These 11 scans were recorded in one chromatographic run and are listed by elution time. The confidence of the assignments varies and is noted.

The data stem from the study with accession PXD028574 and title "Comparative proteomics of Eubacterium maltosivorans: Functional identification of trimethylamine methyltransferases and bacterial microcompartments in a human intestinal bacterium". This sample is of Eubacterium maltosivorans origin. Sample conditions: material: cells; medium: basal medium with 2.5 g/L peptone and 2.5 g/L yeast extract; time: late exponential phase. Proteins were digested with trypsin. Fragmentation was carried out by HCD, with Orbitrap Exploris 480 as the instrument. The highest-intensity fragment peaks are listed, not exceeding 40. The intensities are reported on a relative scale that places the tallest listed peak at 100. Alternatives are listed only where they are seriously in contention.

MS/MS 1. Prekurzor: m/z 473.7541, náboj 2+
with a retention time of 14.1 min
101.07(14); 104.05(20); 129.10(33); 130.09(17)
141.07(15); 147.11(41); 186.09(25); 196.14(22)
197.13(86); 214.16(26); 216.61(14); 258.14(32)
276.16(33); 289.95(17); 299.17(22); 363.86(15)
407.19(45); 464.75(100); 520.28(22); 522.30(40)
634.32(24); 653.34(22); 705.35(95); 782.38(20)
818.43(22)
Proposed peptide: QIANIMEK, probability 99%
Formula: C40H71N11O13S
Monoisotopic mass: 945.4954 Da
Cleavages seen: 7 of 7
Interpreted peaks:
101.07(14) "a1"; 104.05(20) "imm. M"; 129.10(33) "y1-18"; 130.09(17) "y1-17"
141.07(15) "?"; 147.11(41) "y1"; 186.09(25) "internal AN"; 196.14(22) "?"
197.13(86) "?"; 214.16(26) "a2"; 216.61(14) "?"; 258.14(32) "y2-18"
276.16(33) "y2"; 289.95(17) "?"; 299.17(22) "?"; 363.86(15) "?"
407.19(45) "y3"; 464.75(100) "precursor-18^2"; 520.28(22) "y4"; 522.30(40) "b5-18"
634.32(24) "y5"; 653.34(22) "b6-18"; 705.35(95) "y6"; 782.38(20) "b7-18"
818.43(22) "y7"

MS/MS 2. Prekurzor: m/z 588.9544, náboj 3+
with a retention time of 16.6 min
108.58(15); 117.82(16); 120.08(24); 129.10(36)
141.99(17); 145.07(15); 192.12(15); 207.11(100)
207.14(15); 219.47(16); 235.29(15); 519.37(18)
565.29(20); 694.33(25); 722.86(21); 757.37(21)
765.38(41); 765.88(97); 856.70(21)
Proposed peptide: SFSGNKEHLAEMMKR, probability 90%
Formula: C74H121N23O23S2
Monoisotopic mass: 1763.8447 Da
Cleavages seen: 4 of 14
Interpreted peaks:
108.58(15) "?"; 117.82(16) "?"; 120.08(24) "imm. F"; 129.10(36) "?"
141.99(17) "?"; 145.07(15) "?"; 192.12(15) "?"; 207.11(100) "a2"
207.14(15) "?"; 219.47(16) "?"; 235.29(15) "?"; 519.37(18) "?"
565.29(20) "y4"; 694.33(25) "y5"; 722.86(21) "?"; 757.37(21) "y13-17^2"
765.38(41) "y6"; 765.88(97) "y13^2"; 856.70(21) "?"

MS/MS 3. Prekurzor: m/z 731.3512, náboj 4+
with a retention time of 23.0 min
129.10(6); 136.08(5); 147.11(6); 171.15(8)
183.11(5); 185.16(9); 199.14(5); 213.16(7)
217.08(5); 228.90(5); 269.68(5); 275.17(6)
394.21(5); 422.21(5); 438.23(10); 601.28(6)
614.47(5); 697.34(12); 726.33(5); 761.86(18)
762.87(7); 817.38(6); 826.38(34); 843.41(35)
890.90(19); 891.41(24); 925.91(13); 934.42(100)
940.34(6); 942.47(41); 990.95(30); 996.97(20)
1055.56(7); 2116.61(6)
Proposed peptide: VLEKEDEVLSEEEQERADEVQYGAK, probability 90%
Formula: C123H196N32O50
Monoisotopic mass: 2921.3778 Da
Cleavages seen: 11 of 24
Interpreted peaks:
129.10(6) "y1-18"; 136.08(5) "imm. Y"; 147.11(6) "y1"; 171.15(8) "?"
183.11(5) "?"; 185.16(9) "a2"; 199.14(5) "?"; 213.16(7) "b2"
217.08(5) "internal SE"; 228.90(5) "?"; 269.68(5) "?"; 275.17(6) "y3"
394.21(5) "?"; 422.21(5) "b7^2"; 438.23(10) "y4"; 601.28(6) "?"
614.47(5) "?"; 697.34(12) "y12^2"; 726.33(5) "?"; 761.86(18) "y13^2"
762.87(7) "?"; 817.38(6) "y14-18^2"; 826.38(34) "y14^2"; 843.41(35) "b7"
890.90(19) "y15^2"; 891.41(24) "y8-18"; 925.91(13) "y16-17^2"; 934.42(100) "y16^2"
940.34(6) "?"; 942.47(41) "b8"; 990.95(30) "y17^2"; 996.97(20) "?"
1055.56(7) "b9"; 2116.61(6) "?"

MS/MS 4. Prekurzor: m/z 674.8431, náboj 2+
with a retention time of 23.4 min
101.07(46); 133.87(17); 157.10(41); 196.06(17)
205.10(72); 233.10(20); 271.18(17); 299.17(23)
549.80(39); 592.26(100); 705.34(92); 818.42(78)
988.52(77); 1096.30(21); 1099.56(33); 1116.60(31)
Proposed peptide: TMQGLILGSDGEK, probability 90%
Formula: C56H97N15O21S
Monoisotopic mass: 1347.6704 Da
Cleavages seen: 5 of 12
Interpreted peaks:
101.07(46) "imm. Q"; 133.87(17) "?"; 157.10(41) "?"; 196.06(17) "?"
205.10(72) "a2"; 233.10(20) "b2"; 271.18(17) "?"; 299.17(23) "internal QGL"
549.80(39) "y11-18^2"; 592.26(100) "y6"; 705.34(92) "y7"; 818.42(78) "y8"
988.52(77) "y10"; 1096.30(21) "?"; 1099.56(33) "y11-17"; 1116.60(31) "y11"

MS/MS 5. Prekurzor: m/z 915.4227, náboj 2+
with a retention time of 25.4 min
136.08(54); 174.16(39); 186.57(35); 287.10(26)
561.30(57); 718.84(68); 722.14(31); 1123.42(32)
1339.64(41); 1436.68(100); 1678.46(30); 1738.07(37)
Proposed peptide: ETYPANDTMFVGETVR, probability 60%
Interpreted peaks:
136.08(54) "imm. Y"; 174.16(39) "?"; 186.57(35) "?"; 287.10(26) "?"
561.30(57) "y5"; 718.84(68) "y13^2"; 722.14(31) "?"; 1123.42(32) "?"
1339.64(41) "y12"; 1436.68(100) "y13"; 1678.46(30) "?"; 1738.07(37) "?"

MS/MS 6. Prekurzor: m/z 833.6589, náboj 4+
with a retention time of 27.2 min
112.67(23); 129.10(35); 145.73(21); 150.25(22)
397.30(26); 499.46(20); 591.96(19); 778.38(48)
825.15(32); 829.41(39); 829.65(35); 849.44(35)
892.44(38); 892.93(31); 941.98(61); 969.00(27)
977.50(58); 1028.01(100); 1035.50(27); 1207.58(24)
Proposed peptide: KSQVFSTAADNQTAVDIHVLQGEREMASGNK, probability 60%
Interpreted peaks:
112.67(23) "?"; 129.10(35) "y1-18"; 145.73(21) "?"; 150.25(22) "?"
397.30(26) "?"; 499.46(20) "?"; 591.96(19) "?"; 778.38(48) "y14^2"
825.15(32) "?"; 829.41(39) "precursor-17^4"; 829.65(35) "?"; 849.44(35) "b8"
892.44(38) "y8"; 892.93(31) "?"; 941.98(61) "y17^2"; 969.00(27) "y18-17^2"
977.50(58) "y18^2"; 1028.01(100) "y19^2"; 1035.50(27) "b10"; 1207.58(24) "?"

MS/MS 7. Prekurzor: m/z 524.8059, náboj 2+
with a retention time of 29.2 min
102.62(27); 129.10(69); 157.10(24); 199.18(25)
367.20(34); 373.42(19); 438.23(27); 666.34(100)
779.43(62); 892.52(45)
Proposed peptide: GVLLDIAGYK, probability 99%
Formula: C49H81N11O14
Monoisotopic mass: 1047.5964 Da
Cleavages seen: 5 of 9
Interpreted peaks:
102.62(27) "?"; 129.10(69) "a2"; 157.10(24) "b2"; 199.18(25) "?"
367.20(34) "y3"; 373.42(19) "?"; 438.23(27) "y4"; 666.34(100) "y6"
779.43(62) "y7"; 892.52(45) "y8"

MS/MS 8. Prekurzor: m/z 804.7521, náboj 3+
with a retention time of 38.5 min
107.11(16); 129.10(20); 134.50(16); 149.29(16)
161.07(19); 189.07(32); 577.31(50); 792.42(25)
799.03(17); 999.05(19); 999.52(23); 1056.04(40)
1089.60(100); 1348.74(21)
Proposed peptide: GMINAETIAYMKPTAYLINAAR, probability 60%
Interpreted peaks:
107.11(16) "?"; 129.10(20) "?"; 134.50(16) "?"; 149.29(16) "?"
161.07(19) "a2"; 189.07(32) "b2"; 577.31(50) "?"; 792.42(25) "?"
799.03(17) "?"; 999.05(19) "?"; 999.52(23) "?"; 1056.04(40) "y19^2"
1089.60(100) "y10"; 1348.74(21) "y12"

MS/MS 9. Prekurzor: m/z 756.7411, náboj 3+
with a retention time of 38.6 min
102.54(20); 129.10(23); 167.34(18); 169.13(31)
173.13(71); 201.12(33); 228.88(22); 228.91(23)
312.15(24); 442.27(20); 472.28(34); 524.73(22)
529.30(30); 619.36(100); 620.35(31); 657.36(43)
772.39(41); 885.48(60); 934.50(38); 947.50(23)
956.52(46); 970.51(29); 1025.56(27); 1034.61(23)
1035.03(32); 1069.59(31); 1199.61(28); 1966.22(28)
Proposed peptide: SIEGLDEIDKVIAIDQSPIGR, probability 90%
Formula: C98H166N26O35
Monoisotopic mass: 2267.2009 Da
Cleavages seen: 8 of 20
Interpreted peaks:
102.54(20) "?"; 129.10(23) "?"; 167.34(18) "?"; 169.13(31) "?"
173.13(71) "a2"; 201.12(33) "b2"; 228.88(22) "?"; 228.91(23) "?"
312.15(24) "b3-18"; 442.27(20) "y4"; 472.28(34) "?"; 524.73(22) "?"
529.30(30) "y5"; 619.36(100) "?"; 620.35(31) "?"; 657.36(43) "y6"
772.39(41) "y7"; 885.48(60) "y8"; 934.50(38) "?"; 947.50(23) "?"
956.52(46) "y9"; 970.51(29) "?"; 1025.56(27) "y19-18^2"; 1034.61(23) "?"
1035.03(32) "?"; 1069.59(31) "y10"; 1199.61(28) "b11"; 1966.22(28) "?"

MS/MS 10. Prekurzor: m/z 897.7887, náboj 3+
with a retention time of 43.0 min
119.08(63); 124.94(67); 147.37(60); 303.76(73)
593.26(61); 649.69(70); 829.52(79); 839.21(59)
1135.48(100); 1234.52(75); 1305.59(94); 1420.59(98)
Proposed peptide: LITKYPIISIEDGLDEEDWAGWK, probability 60%
Interpreted peaks:
119.08(63) "?"; 124.94(67) "?"; 147.37(60) "?"; 303.76(73) "?"
593.26(61) "?"; 649.69(70) "?"; 829.52(79) "b7"; 839.21(59) "?"
1135.48(100) "y9"; 1234.52(75) "?"; 1305.59(94) "y11"; 1420.59(98) "y12"

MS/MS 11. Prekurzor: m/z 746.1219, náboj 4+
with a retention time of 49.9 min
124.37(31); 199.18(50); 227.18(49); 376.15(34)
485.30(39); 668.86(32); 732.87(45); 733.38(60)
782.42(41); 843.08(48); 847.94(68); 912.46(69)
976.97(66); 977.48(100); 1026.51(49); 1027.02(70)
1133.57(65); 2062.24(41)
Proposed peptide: LINDPYDVVEEMVEGYVKAHDRYVK, probability 90%
Formula: C134H205N33O42S
Monoisotopic mass: 2980.4641 Da
Cleavages seen: 7 of 24
Interpreted peaks:
124.37(31) "?"; 199.18(50) "a2"; 227.18(49) "b2"; 376.15(34) "internal DPY"
485.30(39) "?"; 668.86(32) "?"; 732.87(45) "?"; 733.38(60) "?"
782.42(41) "y13^2"; 843.08(48) "?"; 847.94(68) "y14^2"; 912.46(69) "y15^2"
976.97(66) "y16^2"; 977.48(100) "y16^2 M+1"; 1026.51(49) "y17^2"; 1027.02(70) "y17^2 M+1"
1133.57(65) "y19^2"; 2062.24(41) "?"